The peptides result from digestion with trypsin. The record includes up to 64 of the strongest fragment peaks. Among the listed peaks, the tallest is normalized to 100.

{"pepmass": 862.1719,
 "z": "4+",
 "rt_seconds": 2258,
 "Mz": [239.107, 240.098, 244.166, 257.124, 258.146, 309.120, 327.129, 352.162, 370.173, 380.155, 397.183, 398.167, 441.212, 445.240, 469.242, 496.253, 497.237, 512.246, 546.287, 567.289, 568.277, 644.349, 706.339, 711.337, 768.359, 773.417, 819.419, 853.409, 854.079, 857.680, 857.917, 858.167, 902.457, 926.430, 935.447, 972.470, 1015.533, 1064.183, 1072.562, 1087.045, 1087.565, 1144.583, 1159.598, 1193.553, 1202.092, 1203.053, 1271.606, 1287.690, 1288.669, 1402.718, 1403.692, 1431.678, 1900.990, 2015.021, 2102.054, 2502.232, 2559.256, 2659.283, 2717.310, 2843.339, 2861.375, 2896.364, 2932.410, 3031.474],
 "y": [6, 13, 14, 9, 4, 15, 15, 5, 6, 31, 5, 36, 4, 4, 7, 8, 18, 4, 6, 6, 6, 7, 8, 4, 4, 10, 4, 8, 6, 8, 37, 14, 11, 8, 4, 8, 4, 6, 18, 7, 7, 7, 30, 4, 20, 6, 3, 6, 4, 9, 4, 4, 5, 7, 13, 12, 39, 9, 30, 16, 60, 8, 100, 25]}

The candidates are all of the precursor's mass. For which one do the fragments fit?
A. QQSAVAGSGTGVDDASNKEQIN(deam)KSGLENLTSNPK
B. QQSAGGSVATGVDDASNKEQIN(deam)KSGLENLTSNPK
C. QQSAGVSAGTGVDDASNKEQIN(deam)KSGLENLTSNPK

Answer: A

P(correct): 95%
Fragment annotation: 240.098 is b2-NH3, 244.166 is y2, 257.124 is b2, 258.146 is KE internal, 327.129 is b3-NH3, 397.183 is b4-H2O, 398.167 is b4-NH3, 445.240 is y4, 496.253 is b5-H2O, 497.237 is b5-NH3, 546.287 is y5, 567.289 is b6-H2O, 568.277 is b6-NH3, 644.349 is y12++, 711.337 is b8-H2O, 768.359 is b9-H2O, 773.417 is y7, 857.917 is precursor-NH3++++, 858.167 is precursor-NH3++++ iso1, 902.457 is y8, 926.430 is b11-H2O, 935.447 is y27+++, 1015.533 is y9, 1072.562 is y10, 1144.583 is y21++, 1159.598 is y11, 1202.092 is y22++, 1271.606 is y24-NH3++, 1287.690 is y12, 1402.718 is y13, 1900.990 is y17, 2015.021 is y18, 2102.054 is y19, 2502.232 is y23, 2559.256 is y24, 2717.310 is y26, 2843.339 is y28-H2O, 2861.375 is y28, 2932.410 is y29, 3031.474 is y30